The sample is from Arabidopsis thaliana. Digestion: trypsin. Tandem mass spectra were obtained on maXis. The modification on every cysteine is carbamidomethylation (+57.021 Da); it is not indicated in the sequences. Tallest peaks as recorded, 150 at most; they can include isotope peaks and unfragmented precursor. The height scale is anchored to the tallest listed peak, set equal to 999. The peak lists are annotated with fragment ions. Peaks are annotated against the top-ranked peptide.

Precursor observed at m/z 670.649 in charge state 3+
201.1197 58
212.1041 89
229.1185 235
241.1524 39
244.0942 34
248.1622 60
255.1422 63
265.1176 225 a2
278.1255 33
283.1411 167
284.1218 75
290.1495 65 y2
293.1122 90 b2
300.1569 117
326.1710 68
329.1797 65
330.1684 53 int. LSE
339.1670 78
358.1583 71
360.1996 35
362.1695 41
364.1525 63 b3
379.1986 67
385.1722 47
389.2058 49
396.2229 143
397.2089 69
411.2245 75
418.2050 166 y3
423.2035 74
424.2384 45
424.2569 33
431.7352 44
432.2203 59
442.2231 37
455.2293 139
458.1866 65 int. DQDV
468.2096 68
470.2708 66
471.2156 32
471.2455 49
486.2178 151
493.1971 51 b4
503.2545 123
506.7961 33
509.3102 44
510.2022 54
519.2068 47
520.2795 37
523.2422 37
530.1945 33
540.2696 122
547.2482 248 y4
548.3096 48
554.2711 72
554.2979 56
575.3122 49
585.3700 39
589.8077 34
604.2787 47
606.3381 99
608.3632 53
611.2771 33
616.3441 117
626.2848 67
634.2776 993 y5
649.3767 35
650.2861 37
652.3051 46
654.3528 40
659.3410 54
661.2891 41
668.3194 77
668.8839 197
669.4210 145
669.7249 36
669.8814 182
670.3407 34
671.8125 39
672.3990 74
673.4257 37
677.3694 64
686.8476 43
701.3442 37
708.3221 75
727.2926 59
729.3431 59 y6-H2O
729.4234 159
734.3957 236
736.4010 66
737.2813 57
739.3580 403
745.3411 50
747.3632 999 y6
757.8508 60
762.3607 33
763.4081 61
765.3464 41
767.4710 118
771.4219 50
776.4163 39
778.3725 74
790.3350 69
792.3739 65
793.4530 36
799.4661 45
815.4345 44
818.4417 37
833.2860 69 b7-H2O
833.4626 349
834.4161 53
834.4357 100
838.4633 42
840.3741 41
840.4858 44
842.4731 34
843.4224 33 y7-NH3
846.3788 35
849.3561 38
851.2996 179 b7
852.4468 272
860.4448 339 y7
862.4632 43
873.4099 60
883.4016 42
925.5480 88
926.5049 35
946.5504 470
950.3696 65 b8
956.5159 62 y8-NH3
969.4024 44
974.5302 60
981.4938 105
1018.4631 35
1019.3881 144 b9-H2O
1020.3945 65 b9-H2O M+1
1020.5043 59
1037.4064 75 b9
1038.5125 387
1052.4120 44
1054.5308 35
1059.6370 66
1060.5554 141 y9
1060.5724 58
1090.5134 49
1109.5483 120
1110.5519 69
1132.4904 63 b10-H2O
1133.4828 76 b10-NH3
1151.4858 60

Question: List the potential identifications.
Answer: YEAEDQDVSLLLSEQDR
How sure: 0.99
Also possible: none
Further peaks fit a co-eluting peptide: NPAIIVGAGLFNR, charge 2, m/z 671.39; its peaks: 212.10 b2, 283.14 b3, 396.22 b4, 509.31 b5, 606.34 y5, 677.37 y6, 734.40 y7, 793.45 b9, 833.46 y8, 946.55 y9, 1059.64 y10